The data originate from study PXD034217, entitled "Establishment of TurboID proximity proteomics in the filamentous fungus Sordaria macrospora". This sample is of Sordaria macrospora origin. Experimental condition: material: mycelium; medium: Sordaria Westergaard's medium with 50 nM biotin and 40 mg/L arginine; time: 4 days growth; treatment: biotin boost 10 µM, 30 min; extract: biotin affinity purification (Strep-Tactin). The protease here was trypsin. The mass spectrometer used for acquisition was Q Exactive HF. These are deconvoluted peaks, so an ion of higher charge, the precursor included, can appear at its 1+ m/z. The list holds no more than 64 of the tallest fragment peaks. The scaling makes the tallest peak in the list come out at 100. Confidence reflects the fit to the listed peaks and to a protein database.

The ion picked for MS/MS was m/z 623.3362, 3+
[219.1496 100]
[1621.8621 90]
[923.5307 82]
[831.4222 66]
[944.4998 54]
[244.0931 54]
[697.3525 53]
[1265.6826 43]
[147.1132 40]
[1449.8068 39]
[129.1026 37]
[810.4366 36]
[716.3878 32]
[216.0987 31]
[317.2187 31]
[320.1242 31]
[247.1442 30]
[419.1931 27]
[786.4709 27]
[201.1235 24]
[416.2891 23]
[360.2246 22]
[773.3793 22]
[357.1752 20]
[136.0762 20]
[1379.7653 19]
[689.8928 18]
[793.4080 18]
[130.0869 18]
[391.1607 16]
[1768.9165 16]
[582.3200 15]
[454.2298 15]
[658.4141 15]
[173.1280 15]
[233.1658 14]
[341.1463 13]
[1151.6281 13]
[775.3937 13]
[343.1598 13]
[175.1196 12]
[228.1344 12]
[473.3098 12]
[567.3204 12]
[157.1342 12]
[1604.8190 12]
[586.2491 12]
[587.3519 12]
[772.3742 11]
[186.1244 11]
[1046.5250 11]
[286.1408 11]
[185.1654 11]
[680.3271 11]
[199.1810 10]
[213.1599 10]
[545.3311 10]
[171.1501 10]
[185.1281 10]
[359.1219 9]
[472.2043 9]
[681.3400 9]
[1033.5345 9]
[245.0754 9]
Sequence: VFD(cam)ALNDIHQLEVGIK
ID confidence: very likely, 90%
Lower-ranked matches: -
Modifications: carbamidomethylation on D3 | Chemical formula: C84H134N22O26 | Calculated mass: 1866.9840 Da | Intensity explained: 59% | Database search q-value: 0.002 | Protein match: Pyruvate carboxylase (SMACR_05967, A0A8S8ZUM7) | Species: Sordaria macrospora | Precursor neutral mass: 1866.987 Da | Stretches of unproven order: D7-I8, G14-I15
Identified fragments:
mz,ion
129.1026,y1-H2O+
130.0869,y1-NH3+
147.1132,y1+
157.1342,internal AL-CO
185.1281,internal AL
216.0987,internal D(cam)A-CO
219.1496,a2+
228.1344,internal LN
244.0931,internal D(cam)A
247.1442,b2+
286.1408,internal EVG
317.2187,y3+
320.1242,internal FD(cam)
343.1598,internal LND
357.1752,internal D(cam)AL
391.1607,internal FD(cam)A
416.2891,y4+
419.1931,b3+
545.3311,y5+
567.3204,y10-H2O++
658.4141,y6+
689.8928,y12++
786.4709,y7+
923.5307,y8+
1151.6281,y10+
1265.6826,y11+
1449.8068,y13+
1604.8190,y14-NH3+
1621.8621,y14+
1768.9165,y15+